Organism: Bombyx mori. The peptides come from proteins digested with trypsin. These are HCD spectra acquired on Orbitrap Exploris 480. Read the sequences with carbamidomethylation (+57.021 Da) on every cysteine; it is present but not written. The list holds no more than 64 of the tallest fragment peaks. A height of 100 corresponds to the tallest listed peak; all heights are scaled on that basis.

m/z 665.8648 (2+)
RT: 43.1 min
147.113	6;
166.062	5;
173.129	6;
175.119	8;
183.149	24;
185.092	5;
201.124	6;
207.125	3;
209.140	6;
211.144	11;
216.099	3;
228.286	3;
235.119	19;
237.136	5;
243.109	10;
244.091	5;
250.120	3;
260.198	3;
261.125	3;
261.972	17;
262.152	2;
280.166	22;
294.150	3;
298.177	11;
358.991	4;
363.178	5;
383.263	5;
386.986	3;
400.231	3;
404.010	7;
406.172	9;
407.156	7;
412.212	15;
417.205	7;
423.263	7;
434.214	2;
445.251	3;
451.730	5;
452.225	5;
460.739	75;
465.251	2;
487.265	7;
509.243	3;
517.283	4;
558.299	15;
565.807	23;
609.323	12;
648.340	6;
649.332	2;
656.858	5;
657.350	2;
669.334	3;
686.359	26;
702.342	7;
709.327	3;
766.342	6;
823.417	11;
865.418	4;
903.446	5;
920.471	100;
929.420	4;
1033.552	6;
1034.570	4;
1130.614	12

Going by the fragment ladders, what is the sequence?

Converting the precursor at m/z 665.8648 (2+) to neutral mass gives 1329.715 Da.

y ions, from the C-terminus, starting at water plus a proton (19.018):
y1 175.119: +156.101 = R
y 400.231: +225.112 = tentatively P + Q, order unknown
y 487.265: +87.034 = S
y 558.299: +71.034 = A
y 686.359: +128.060 = Q
y 823.417: +137.058 = H
y 920.471: +97.054 = P
y 1033.552: +113.081 = L/I
y 1130.614: +97.062 = P
From the last y ion up to MH+: 200.11 = tentatively L/I + S, or T + V, order unknown

b series, read from the N-terminus, beginning at a proton (1.007):
b2 201.124: +200.117 = tentatively L/I + S, or T + V, order unknown
b3 298.177: +97.053 = P

Reading, N- to C-terminus: <gap 200.117>PLPHQAS<gap 225.112>R (unresolved stretches are given as masses). Read L as L or I.

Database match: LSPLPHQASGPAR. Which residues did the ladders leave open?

200.117: LS, 200.116 by calculation
225.112: GPA, 225.111 by calculation
Its calculated mass is 1329.715 Da, and the precursor gives 1329.715.

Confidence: near certain
Peak assignments: 173.129 = a(2), 175.119 = y(1), 183.149 = internal PL-CO, 185.092 = internal SP, 201.124 = b(2), 207.125 = internal PH-CO, 211.144 = internal PL, 216.099 = internal ASG, 235.119 = internal PH, 280.166 = b(3)-H2O, 298.177 = b(3), 363.178 = internal PHQ, 400.231 = y(4), 412.212 = y(8)(2+), 434.214 = internal PHQA, 451.730 = y(9)-H2O(2+), 452.225 = y(9)-NH3(2+), 460.739 = y(9)(2+), 487.265 = y(5), 517.283 = y(10)(2+), 558.299 = y(6), 565.807 = y(11)(2+), 609.323 = y(12)(2+), 656.858 = precursor-H2O(2+), 657.350 = precursor-NH3(2+), 669.334 = y(7)-NH3, 686.359 = y(7), 823.417 = y(8), 903.446 = y(9)-NH3, 920.471 = y(9), 1033.552 = y(10), 1130.614 = y(11)